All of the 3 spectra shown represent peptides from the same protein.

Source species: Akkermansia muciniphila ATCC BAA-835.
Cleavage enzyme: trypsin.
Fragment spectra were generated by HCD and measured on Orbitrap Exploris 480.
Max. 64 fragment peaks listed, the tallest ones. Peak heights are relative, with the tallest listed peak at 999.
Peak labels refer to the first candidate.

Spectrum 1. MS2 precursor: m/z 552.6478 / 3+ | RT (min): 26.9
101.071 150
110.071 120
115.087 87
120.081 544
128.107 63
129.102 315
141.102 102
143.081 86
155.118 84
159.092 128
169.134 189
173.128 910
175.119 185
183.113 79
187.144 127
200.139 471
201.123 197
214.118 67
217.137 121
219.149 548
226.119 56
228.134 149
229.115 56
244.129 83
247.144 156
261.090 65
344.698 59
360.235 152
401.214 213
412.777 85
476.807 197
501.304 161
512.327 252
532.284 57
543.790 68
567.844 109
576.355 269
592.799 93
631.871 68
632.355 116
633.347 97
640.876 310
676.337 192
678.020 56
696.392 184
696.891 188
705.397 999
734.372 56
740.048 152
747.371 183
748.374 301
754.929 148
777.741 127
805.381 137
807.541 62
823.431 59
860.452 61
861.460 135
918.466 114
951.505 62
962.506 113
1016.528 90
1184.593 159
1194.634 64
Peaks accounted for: 101.071: imm. Q, 120.081: imm. F, 175.119: y1, 219.149: a2, 226.119: int GAP, 247.144: b2, 412.777: y7^2+, 476.807: y9^2+, 512.327: y10^2+, 567.844: y11-NH3^2+, 576.355: y11^2+, 631.871: y12-H2O^2+, 640.876: y12^2+, 696.392: y13-H2O^2+, 696.891: y13-H2O^2+ isotope, 705.397: y13^2+, 754.929: y14^2+
Candidate sequences:
  FVEEQAGAPILLGRR (confidence 99%)
Further peaks fit a co-eluting peptide: TVNILWEKQSNHLFKLEGSGDGKR/5 at m/z 552.10, with 201.123: b2, 360.235: y3, 532.284: y5, 676.337: y7, 805.381: y8, 918.466: y9

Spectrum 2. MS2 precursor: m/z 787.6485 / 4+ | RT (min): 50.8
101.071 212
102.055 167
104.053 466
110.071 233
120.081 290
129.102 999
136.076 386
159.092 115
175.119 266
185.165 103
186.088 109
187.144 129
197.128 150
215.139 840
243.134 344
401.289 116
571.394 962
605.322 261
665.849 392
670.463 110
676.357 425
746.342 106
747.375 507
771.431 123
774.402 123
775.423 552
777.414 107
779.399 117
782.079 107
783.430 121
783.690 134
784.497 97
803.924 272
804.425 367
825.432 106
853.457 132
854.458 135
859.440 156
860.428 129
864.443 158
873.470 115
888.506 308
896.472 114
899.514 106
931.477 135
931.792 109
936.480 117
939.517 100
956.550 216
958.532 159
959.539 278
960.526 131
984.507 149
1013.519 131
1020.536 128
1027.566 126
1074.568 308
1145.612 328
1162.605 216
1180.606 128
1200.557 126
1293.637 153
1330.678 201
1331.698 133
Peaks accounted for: 101.071: imm. Q, 102.055: a1, 104.053: imm. M, 110.071: imm. H, 120.081: imm. F, 136.076: imm. Y, 175.119: y1, 186.088: int GQ, 197.128: int PV, 215.139: a2, 243.134: b2, 605.322: y5, 665.849: y13^2+, 676.357: y6, 747.375: y14^2+, 775.423: y7, 803.924: y15^2+, 804.425: y15^2+ isotope, 853.457: y16^2+, 888.506: y8, 959.539: y9, 984.507: y18^2+, 1074.568: y10, 1145.612: y11, 1162.605: b11-H2O, 1180.606: b11, 1293.637: b12-H2O, 1330.678: y13
Candidate sequences:
  EIVSEPVHFAAMMVLYGQADAIVAGNMKR (confidence 99%)

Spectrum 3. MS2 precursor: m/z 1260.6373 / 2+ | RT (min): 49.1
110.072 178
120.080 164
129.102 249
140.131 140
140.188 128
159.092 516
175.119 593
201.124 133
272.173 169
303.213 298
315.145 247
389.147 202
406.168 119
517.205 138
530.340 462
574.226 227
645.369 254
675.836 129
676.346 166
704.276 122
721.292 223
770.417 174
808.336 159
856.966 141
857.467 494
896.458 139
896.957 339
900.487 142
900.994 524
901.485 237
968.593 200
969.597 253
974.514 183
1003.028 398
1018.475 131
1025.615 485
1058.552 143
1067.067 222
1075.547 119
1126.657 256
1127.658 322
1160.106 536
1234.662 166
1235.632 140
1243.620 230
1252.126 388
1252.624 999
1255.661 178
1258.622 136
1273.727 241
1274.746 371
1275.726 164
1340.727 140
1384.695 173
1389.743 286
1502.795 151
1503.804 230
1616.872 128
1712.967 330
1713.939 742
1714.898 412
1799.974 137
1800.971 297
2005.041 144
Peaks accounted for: 120.080: imm. F, 159.092: imm. W, 175.119: y1, 303.213: y2, 389.147: b3, 517.205: b4, 530.340: y4, 574.226: b5, 645.369: y5, 704.276: b6-NH3, 721.292: b6, 808.336: b7, 856.966: y15^2+, 900.487: y16^2+, 968.593: y8, 1018.475: b9, 1025.615: y9, 1126.657: y10, 1127.658: y10 isotope, 1252.126: prec-NH3^2+, 1252.624: prec-NH3^2+ isotope, 1273.727: y11, 1502.795: y13, 1503.804: y13 isotope, 1799.974: y16
Candidate sequences:
  SDWQGFSPLNDFTGPLLDNLKR (confidence 99%)

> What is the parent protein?
Phosphate acetyltransferase (Amuc_1428, B2UKX7).

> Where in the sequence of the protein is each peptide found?
SDWQGFSPLNDFTGPLLDNLKR (2-23), FVEEQAGAPILLGRR (45-59), EIVSEPVHFAAMMVLYGQADAIVAGNMKR (111-139).

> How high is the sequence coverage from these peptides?
In residues: 66 of 363, or 18%.